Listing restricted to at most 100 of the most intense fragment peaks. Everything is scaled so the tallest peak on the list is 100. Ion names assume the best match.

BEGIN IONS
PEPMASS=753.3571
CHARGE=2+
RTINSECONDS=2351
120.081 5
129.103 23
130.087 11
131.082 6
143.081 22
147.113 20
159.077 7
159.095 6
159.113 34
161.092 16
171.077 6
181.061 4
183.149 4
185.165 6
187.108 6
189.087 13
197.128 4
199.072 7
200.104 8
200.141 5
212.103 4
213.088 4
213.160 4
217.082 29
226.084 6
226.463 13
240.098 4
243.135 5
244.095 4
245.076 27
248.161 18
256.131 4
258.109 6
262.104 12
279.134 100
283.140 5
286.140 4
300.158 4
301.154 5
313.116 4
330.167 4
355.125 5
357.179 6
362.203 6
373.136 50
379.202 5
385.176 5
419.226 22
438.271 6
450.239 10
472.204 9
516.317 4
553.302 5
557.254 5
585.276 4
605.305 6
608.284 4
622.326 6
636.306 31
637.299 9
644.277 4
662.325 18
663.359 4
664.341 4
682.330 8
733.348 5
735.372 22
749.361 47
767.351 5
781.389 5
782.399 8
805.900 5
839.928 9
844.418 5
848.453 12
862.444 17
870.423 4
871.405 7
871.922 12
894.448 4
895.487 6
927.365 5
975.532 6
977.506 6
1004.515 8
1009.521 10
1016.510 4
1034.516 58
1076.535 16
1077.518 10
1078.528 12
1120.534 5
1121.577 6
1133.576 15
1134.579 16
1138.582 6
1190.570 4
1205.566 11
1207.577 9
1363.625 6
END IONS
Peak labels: y1-H2O = 129.103; y1-NH3 = 130.087; y1 = 147.113; a2 = 217.082; GEA-H2O internal = 240.098; b2 = 245.076; y2 = 248.161; GEA internal = 258.109; VGE internal = 286.140; GEL internal = 300.158; b3-H2O = 355.125; EQV internal = 357.179; b3 = 373.136; y3 = 379.202; y4 = 450.239; b4 = 472.204; y12-H2O++ = 622.326; y6 = 636.306; y7 = 735.372; y8 = 848.453; b8 = 870.423; y9 = 977.506; y10-H2O = 1016.510; y10 = 1034.516; y11 = 1133.576; y11 isotope = 1134.579
Matches:
1. DEQVGELVGEAMTK, 90%
Mods: none | Calculated mass: 1504.7079 Da | Mass error: -5.5 ppm | Bond coverage: 11 of 13 | Neutral mass: 1504.700 Da | Residues the ladder does not order: D1-E2, G9-E10

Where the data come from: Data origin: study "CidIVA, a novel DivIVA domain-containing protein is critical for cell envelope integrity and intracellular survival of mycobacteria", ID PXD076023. FLAG immunoprecipitation from cell lysates; reduction with TCEP, alkylation with iodoacetamide, trypsin digestion 16 h at 37 °C, C18 cleanup; LC-MS/MS on Orbitrap, Proteome Discoverer results. Sample details: organism: Mycobacterium smegmatis; material: cell lysate immunoprecipitate; treatment: anti-FLAG pull-down; time: 12 h growth. Digestion protease: trypsin. Fragmentation was carried out by HCD, with orbitrap as the instrument.